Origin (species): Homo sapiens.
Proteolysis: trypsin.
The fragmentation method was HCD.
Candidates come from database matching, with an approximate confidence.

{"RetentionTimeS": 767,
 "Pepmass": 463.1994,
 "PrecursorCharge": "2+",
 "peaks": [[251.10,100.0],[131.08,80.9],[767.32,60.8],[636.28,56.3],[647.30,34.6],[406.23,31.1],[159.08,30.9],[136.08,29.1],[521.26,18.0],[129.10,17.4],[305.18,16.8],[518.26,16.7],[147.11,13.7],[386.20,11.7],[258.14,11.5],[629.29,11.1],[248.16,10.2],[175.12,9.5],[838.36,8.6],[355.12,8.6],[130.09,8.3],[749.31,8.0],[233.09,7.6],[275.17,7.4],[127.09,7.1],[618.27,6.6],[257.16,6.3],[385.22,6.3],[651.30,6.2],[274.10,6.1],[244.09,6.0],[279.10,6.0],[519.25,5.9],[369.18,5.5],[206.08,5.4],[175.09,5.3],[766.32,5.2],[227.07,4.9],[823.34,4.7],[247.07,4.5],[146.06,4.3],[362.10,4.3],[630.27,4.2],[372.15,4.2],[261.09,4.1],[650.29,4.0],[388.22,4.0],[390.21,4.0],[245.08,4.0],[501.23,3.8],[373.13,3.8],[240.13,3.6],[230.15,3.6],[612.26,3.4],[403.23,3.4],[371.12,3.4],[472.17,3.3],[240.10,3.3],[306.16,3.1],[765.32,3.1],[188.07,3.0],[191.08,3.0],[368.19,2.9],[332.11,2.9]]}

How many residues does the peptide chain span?
9 residues.

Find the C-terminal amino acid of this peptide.
K, that is, lysine.

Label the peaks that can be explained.
y1 +K 147.11 | y2 +T 248.16 | y3 +G 305.18 | y4 +T 406.23 | y5 +D 521.26 | y6 +D 636.28 | y7 +M 767.32 | y8 +A 838.36 | b2 +SA 159.08 | y1-H2O 129.10 | y1-NH3 130.09 | y2-H2O 230.15 | y4-H2O 388.22 | y6-H2O 618.27 | y7-H2O 749.31 | a2 131.08 | int(MD) 247.07 | int(DTG) 274.10 | int(DDT) 332.11 | int(MDD) 362.10

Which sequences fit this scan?
SAMDDTGTK (0.99)

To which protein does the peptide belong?
Tenascin-X (TNXB, P22105), residues 1763 to 1771.

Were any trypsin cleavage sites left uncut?
It has none.